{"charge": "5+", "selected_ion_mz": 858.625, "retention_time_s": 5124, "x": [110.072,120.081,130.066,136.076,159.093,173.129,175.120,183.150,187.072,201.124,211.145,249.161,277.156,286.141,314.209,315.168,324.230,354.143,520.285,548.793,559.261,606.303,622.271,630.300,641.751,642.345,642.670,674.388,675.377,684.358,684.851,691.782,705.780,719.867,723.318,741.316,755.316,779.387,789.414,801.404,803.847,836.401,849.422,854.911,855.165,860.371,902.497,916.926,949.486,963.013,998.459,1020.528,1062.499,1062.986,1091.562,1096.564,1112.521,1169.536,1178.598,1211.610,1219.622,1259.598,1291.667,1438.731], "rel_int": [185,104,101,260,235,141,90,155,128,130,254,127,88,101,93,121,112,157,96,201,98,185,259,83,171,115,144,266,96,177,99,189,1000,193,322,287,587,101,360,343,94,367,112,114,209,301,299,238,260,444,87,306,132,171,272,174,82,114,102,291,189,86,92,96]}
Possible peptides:
- DAVALEDKEYPNWLWSVLDSDHVVEHAAEDPEGQALLK, low
Measured neutral mass: 4288.089 Da
Peak labels:
136.076: imm(Y)
159.093: imm(W)
110.072: imm(H)
187.072: b2
286.141: b3
559.261: b10-NH3++

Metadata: The specimen is from Saccharomyces cerevisiae. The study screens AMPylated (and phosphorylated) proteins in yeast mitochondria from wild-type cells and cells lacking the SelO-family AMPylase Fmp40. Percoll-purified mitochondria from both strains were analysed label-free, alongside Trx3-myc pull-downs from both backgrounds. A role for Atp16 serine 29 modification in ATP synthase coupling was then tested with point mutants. Experimental condition: material: mitochondria; genotype: fmp40 deletion; method: Orbitrap Exploris 480, DDA positive mode. Enzyme: trypsin. Precursors were fragmented using HCD.